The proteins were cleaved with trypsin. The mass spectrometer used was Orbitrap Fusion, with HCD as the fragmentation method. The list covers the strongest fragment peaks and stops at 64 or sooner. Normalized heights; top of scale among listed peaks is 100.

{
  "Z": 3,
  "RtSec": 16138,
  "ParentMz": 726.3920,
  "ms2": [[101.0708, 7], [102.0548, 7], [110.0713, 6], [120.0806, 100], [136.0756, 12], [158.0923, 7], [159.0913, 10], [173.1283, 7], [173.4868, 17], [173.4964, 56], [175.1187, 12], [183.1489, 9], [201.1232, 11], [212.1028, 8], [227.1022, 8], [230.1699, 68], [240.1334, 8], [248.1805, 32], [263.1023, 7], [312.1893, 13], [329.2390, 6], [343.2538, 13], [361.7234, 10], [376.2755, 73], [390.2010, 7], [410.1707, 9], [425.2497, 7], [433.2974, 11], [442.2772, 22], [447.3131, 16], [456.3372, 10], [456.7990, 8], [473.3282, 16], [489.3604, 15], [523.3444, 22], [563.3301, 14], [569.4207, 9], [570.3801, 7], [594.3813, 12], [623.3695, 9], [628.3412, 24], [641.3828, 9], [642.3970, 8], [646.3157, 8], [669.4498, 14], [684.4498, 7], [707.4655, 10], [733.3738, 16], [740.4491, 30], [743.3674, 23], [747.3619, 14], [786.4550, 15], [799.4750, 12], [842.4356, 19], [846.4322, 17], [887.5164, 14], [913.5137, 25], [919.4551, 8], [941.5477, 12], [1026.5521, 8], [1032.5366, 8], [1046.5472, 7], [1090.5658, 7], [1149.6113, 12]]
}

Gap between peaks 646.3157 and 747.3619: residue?
The spacing comes out at 101.0462. That corresponds to threonine (T), residue mass 101.0477.

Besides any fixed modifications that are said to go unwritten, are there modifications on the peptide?
Yes. What should be reported: a TMT 6/10/11-plex tag on the N-terminus.

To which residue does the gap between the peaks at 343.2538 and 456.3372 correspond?
That is a gap of 113.0834, so it matches leucine or isoleucine (L/I) (residue mass 113.0841).

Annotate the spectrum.
102.0548  Imm-E
120.0806  Imm-F
158.0923  y1-NH3
175.1187  y1
230.1699  intact tag
343.2538  b1
456.3372  b2
569.4207  b3
646.3157  y6
684.4498  b4
747.3619  y7
799.4750  b5
846.4322  y8
913.5137  b6
1046.5472  y10

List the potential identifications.
  (+229.16)-ILLDDNFASIVTGVEEGR - 99%